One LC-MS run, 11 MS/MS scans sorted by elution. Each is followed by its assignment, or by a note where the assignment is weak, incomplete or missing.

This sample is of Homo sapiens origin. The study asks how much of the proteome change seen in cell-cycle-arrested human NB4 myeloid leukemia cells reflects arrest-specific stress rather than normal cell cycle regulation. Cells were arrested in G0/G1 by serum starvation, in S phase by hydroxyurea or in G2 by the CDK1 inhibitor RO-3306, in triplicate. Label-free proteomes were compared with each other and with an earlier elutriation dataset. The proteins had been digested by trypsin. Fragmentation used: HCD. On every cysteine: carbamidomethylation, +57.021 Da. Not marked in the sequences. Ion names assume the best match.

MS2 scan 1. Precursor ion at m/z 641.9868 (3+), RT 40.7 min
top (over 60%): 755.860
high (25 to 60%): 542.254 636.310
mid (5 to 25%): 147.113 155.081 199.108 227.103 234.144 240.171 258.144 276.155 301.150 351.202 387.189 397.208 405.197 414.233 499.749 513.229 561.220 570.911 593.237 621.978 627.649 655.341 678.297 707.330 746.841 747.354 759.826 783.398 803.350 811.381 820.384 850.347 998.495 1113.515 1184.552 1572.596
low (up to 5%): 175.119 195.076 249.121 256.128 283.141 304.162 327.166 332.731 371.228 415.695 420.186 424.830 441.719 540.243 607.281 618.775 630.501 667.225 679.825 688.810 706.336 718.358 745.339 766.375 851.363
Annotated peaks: 147.113 (y1), 276.155 (y2), 405.197 (y3), 542.254 (y4), 655.341 (y5), 783.398 (y6), 998.495 (y8), 499.749 (y8^2), 1113.515 (y9), 1184.552 (y10), 707.330 (y13^2), 755.860 (y14^2), 820.384 (y15^2), 414.233 (b3), 258.144 (y2-H2O), 387.189 (y3-H2O), 766.375 (y6-NH3), 811.381 (y15-H2O^2), 397.208 (b3-NH3), 199.108 (b3-NH3^2), 636.310 (prec-NH3^3), 155.081 (internal PG), 227.103 (internal EP), 256.128 (internal PGT), 301.150 (internal GTAA), 327.166 (internal PGTA), 513.229 (internal PGTAAD)
Best hit: (+43.01)-KIEPGTAADSQQIHEEK
ID confidence: firm
Modified residues: carbamylation on the N-terminus; Explained intensity: 65%; Order taken from the database: K1-I2, G5-A7, S10-Q11

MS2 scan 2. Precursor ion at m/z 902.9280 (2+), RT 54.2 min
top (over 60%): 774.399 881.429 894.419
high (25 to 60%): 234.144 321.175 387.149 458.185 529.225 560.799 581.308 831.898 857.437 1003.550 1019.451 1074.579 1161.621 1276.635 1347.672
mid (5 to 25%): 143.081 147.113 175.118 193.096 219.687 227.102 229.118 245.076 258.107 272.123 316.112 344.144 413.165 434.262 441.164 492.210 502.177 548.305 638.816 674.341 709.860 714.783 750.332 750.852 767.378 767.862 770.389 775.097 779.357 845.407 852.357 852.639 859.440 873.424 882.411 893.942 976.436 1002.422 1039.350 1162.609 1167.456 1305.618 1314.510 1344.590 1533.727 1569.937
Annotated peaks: 147.113 (y1), 234.144 (y2), 321.175 (y3), 434.262 (y4), 548.305 (y5), 774.399 (y7), 1003.550 (y9), 1074.579 (y10), 1161.621 (y11), 581.308 (y11^2), 1276.635 (y12), 638.816 (y12^2), 1347.672 (y13), 674.341 (y13^2), 709.860 (y14^2), 1533.727 (y15), 767.378 (y15^2), 831.898 (y16^2), 143.081 (b1), 272.123 (b2), 387.149 (b3), 458.185 (b4), 529.225 (b5), 894.419 (prec-NH3^2), 227.102 (internal PE), 245.076 (internal ED), 258.107 (internal DAA), 316.112 (internal EDA)
Best hit: (+43.01)-VEDAADSATKPENLSSK
ID confidence: firm
Modified residues: carbamylation on the N-terminus; Explained intensity: 62%; Order taken from the database: T9-K10, P11-E12

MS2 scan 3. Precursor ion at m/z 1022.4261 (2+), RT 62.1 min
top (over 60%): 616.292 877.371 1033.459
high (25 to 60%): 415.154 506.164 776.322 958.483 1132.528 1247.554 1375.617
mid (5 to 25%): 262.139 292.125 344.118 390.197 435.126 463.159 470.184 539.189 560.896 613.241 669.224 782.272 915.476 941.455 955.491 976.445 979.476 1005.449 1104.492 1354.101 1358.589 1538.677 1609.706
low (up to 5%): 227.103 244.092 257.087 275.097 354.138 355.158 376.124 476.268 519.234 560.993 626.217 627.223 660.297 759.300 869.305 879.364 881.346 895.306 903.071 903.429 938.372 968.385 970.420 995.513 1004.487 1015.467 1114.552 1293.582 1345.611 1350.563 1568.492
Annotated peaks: 262.139 (y2), 390.197 (y3), 519.234 (y4), 616.292 (y5), 776.322 (y6), 877.371 (y7), 976.445 (y8), 1033.459 (y9), 1132.528 (y10), 1247.554 (y11), 1375.617 (y12), 1538.677 (y13), 1609.706 (y14), 275.097 (b3), 435.126 (b4), 506.164 (b5), 669.224 (b6), 759.300 (y6-NH3), 1358.589 (y12-NH3), 257.087 (b3-H2O), 227.103 (internal PE), 244.092 (internal QD), 355.158 (internal PEQ), 376.124 (internal SGCA), 470.184 (internal PEQD)
Best hit: (+43.01)-SSGCAYQDVGVTCPEQDK
ID confidence: firm
Modified residues: carbamylation on the N-terminus; Explained intensity: 65%; Order taken from the database: S1-G3, D17-K18

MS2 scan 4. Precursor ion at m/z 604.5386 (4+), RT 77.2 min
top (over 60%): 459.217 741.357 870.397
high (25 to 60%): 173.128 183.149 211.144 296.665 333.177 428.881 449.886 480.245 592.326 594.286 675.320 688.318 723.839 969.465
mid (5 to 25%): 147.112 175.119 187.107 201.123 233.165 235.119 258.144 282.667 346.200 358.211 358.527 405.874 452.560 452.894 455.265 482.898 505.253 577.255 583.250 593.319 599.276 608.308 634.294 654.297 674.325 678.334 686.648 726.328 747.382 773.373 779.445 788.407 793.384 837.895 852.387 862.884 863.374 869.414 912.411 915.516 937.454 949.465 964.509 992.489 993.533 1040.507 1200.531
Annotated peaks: 147.112 (y1), 333.177 (y3), 480.245 (y4), 594.286 (y5), 741.357 (y6), 870.397 (y7), 969.465 (y8), 1040.507 (y9), 1200.531 (y10), 726.328 (y12^2), 862.884 (y14^2), 912.411 (y15^2), 654.297 (y16^3), 686.648 (y17^3), 211.144 (b2), 358.211 (b3), 455.265 (b4), 592.326 (b5), 296.665 (b5^2), 346.200 (b6^2), 964.509 (b8), 608.308 (b10^2), 405.874 (b10^3), 688.318 (b11^2), 459.217 (b11^3), 723.839 (b12^2), 482.898 (b12^3), 773.373 (b13^2), 837.895 (b14^2), 258.144 (y2-H2O), 577.255 (y5-NH3), 852.387 (y7-H2O), 183.149 (a2), 235.119 (internal PH)
Best hit: PLFPHVLCHNCAVEFNFGQ(+0.98)K
ID confidence: firm
Modified residues: deamidation on Q19; Explained intensity: 65%; Order taken from the database: P1-L2, L7-C8, H9-N10, G18-Q19

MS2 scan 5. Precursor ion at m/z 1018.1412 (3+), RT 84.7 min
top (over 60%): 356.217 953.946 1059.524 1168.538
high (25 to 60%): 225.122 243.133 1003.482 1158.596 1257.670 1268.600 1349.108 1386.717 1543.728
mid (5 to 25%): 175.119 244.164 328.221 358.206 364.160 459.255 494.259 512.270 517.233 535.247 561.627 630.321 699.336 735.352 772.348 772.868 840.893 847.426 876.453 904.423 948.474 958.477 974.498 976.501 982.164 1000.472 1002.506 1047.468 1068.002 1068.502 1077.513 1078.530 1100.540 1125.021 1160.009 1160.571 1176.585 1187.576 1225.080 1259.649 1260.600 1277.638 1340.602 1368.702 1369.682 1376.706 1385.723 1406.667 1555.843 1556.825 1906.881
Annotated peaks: 175.119 (y1), 904.423 (y7), 1003.482 (y8), 1100.540 (y9), 1187.576 (y10), 1543.728 (y13), 840.893 (y14^2), 1906.881 (y16), 953.946 (y16^2), 1068.002 (y18^2), 1125.021 (y19^2), 1168.538 (y20^2), 1225.080 (y21^2), 1268.600 (y22^2), 1047.468 (b9), 364.160 (internal PEH), 1068.502 (y18^2+i)
Best hit: (+43.01)-SLICSISNEVPEHPCVSPVSNHVYER
ID confidence: firm
Modified residues: carbamylation on the N-terminus; Explained intensity: 33%; Order taken from the database: S1-C4, P11-E12, P14-V16, S20-E25

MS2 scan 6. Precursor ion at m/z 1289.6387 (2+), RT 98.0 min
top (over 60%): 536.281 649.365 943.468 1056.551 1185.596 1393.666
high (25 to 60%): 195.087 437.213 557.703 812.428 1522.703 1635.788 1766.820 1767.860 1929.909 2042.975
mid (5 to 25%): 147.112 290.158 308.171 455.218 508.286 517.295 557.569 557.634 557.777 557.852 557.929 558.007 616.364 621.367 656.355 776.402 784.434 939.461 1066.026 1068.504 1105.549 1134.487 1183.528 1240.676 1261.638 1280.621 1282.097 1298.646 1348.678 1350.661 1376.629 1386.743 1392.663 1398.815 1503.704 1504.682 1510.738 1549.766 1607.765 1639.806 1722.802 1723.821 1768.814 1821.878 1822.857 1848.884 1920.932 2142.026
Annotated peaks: 147.112 (y1), 517.295 (y4), 616.364 (y5), 776.402 (y6), 939.461 (y7), 1068.504 (y8), 1183.528 (y9), 1393.666 (y11), 1522.703 (y12), 1635.788 (y13), 1766.820 (y14), 1929.909 (y15), 2042.975 (y16), 2142.026 (y17), 195.087 (b2), 308.171 (b3), 437.213 (b4), 536.281 (b5), 649.365 (b6), 812.428 (b7), 943.468 (b8), 1056.551 (b9), 1185.596 (b10), 1639.806 (b14), 1376.629 (y11-NH3), 1504.682 (y12-H2O), 290.158 (b3-H2O), 508.286 (a5), 621.367 (a6), 784.434 (a7), 1280.621 (prec-H2O^2)
Best hit: HGLEVIYMIEPIDEYCVQ(+0.98)QLK
ID confidence: tentative
Competing matches: HGLEVIYMIEPIDEYCVQQ(+0.98)LK (speculative)

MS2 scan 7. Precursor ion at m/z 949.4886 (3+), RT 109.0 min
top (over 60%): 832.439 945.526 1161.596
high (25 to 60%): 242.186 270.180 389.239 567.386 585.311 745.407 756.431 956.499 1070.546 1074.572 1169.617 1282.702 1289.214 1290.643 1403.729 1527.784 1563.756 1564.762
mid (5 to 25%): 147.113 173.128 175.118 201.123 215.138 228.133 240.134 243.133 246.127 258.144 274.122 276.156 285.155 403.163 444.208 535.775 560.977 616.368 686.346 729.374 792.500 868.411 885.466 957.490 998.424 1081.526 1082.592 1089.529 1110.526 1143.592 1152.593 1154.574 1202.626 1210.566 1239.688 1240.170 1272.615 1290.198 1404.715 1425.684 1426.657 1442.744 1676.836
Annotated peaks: 147.113 (y1), 276.156 (y2), 389.239 (y3), 616.368 (y5), 745.407 (y6), 832.439 (y7), 945.526 (y8), 1074.572 (y9), 1161.596 (y10), 1290.643 (y11), 1403.729 (y12), 1563.756 (y13), 1676.836 (y14), 242.186 (b2), 756.431 (b7), 885.466 (b8), 956.499 (b9), 1070.546 (b10), 535.775 (b10^2), 1169.617 (b11), 585.311 (b11^2), 1282.702 (b12), 1442.744 (b13), 258.144 (y2-H2O), 1143.592 (y10-H2O), 1272.615 (y11-H2O), 1152.593 (b11-NH3), 1425.684 (b13-NH3), 173.128 (internal IS-CO), 201.123 (internal IS), 215.138 (internal LE-CO), 228.133 (internal NI), 243.133 (internal LE), 246.127 (internal LC-CO), 274.122 (internal LC), 285.155 (internal ANV), 403.163 (internal CLE), 444.208 (internal ISEN), 1564.762 (y13+i)
Best hit: KLENTGIEANVLCLESEISENILEK picked at isotope +1
ID confidence: good
Modified residues: only the fixed ones; Explained intensity: 72%; Order taken from the database: K1-L2, E3-I7, N21-I22

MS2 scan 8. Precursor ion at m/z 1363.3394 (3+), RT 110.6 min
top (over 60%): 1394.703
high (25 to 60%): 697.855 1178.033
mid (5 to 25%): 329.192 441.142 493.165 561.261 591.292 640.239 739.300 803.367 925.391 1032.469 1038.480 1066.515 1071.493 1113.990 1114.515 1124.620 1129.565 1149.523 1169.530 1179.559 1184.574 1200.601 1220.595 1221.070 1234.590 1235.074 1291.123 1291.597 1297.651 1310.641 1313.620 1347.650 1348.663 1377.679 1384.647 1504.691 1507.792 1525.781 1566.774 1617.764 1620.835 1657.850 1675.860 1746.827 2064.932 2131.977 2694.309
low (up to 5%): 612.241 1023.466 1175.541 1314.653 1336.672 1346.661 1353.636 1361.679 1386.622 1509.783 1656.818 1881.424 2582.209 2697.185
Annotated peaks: 329.192 (y3), 591.292 (y5), 803.367 (y7), 1129.565 (y10), 1200.601 (y11), 1297.651 (y12), 1394.703 (y13), 697.855 (y13^2), 1507.792 (y14), 1525.781 (y28^2), 493.165 (b4), 640.239 (b5), 739.300 (b6), 925.391 (b7), 1038.480 (b8), 1175.541 (b9), 1504.691 (b12), 1617.764 (b13), 1746.827 (b14), 1032.469 (b17^2), 1113.990 (b18^2), 1149.523 (b19^2), 1178.033 (b20^2), 1234.590 (b21^2), 1291.123 (b22^2), 2694.309 (b23), 1347.650 (b23^2), 1377.679 (y13-NH3), 1023.466 (b17-H2O^2), 1169.530 (b20-NH3^2), 612.241 (a5)
Best hit: (-17.03)-QHEDFVWLHDTLIETTDYAGLIIPPAPTKPDFDGPR
ID confidence: firm
Modified residues: cyclisation to pyroglutamate on the N-terminus; Explained intensity: 67%; Order taken from the database: Q1-D4, D10-L12, T15-D17, P27-K29, P30-D31, F32-D33, G34-R36

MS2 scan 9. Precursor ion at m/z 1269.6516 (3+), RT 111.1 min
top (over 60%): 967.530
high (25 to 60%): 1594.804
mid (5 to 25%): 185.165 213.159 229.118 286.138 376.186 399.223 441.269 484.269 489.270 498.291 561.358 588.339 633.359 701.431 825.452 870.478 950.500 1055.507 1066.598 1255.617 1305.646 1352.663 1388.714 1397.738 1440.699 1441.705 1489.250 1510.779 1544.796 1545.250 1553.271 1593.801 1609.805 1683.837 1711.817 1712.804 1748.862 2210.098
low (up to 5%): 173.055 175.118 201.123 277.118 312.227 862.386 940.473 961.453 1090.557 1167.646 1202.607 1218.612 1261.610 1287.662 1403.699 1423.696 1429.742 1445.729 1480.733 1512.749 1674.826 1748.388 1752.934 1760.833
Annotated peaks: 175.118 (y1), 870.478 (y8), 967.530 (y9), 484.269 (y9^2), 1066.598 (y10), 1167.646 (y11), 1397.738 (y13), 1752.934 (y16), 1287.662 (y23^2), 1388.714 (y25^2), 1445.729 (y26^2), 1489.250 (y27^2), 1553.271 (y28^2), 1609.805 (y29^2), 213.159 (b2), 312.227 (b3), 441.269 (b4), 588.339 (b5), 701.431 (b6), 1712.804 (b15), 950.500 (y9-NH3), 1480.733 (y27-NH3^2), 1674.826 (y30-NH3^2), 185.165 (a2), 201.123 (internal TV), 229.118 (internal VE), 277.118 (internal EF), 376.186 (internal VEF), 399.223 (internal TTVP), 489.270 (internal VEFL)
Best hit: IVVEFLQSNSDSTYEDLINKIETTVPPSGLNLNR picked at isotope +1
ID confidence: good
Modified residues: none; Explained intensity: 54%; Order taken from the database: I1-V2, S10-D11, S12-E15, D16-I18, N19-I21, E22-T23, P27-N33

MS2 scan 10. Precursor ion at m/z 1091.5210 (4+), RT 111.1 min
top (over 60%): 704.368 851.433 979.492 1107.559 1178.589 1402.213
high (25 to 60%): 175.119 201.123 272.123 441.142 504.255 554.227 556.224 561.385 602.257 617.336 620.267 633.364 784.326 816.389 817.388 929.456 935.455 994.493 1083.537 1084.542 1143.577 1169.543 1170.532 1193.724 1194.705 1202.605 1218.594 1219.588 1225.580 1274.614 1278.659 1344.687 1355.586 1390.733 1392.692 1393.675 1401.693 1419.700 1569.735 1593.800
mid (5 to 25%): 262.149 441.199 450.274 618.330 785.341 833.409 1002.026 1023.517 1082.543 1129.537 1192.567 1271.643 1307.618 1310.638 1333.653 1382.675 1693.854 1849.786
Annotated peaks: 175.119 (y1), 262.149 (y2), 504.255 (y4), 617.336 (y5), 704.368 (y6), 851.433 (y7), 979.492 (y8), 1107.559 (y9), 1178.589 (y10), 1392.692 (y12), 272.123 (b3), 620.267 (b6), 602.257 (b6-H2O), 816.389 (b8-H2O), 929.456 (b9-H2O), 1569.735 (b14-NH3), 441.199 (internal PDLD), 556.224 (internal PDLDD), 817.388 (b8-H2O+i)
Best hit: EAAYNAITLPEEFHDFDQPLPDLDDIDVAQQFSLNQSR picked at isotope +1
ID confidence: good
Modified residues: none; Explained intensity: 40%; Order taken from the database: E1-A3, Y4-A6, I7-I26, D27-V28, N35-Q36

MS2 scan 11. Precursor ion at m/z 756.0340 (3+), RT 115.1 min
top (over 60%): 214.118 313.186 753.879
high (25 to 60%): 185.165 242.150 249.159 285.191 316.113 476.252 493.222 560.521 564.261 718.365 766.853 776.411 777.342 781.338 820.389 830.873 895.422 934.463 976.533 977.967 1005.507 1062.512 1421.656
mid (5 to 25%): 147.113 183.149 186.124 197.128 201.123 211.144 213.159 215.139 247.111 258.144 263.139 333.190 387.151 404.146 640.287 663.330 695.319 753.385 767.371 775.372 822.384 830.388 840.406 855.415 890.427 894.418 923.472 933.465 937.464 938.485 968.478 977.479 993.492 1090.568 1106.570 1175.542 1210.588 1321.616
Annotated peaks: 147.113 (y1), 333.190 (y2), 493.222 (y3), 247.111 (y3^2), 640.287 (y4), 777.342 (y5), 890.427 (y6), 1090.568 (y8), 1421.656 (y11), 775.372 (y12^2), 977.479 (y15^2), 214.118 (b2), 313.186 (b3), 476.252 (b4), 766.853 (y12-NH3^2), 830.388 (y13-H2O^2), 830.873 (y13-NH3^2), 186.124 (a2), 285.191 (a3)
Best hit: (+43.01)-GLVYIQQTDDSLIHFCWK
ID confidence: firm
Modified residues: carbamylation on the N-terminus; Explained intensity: 38%; Order taken from the database: G1-L2, I5-Q6, T8-D10, S11-L12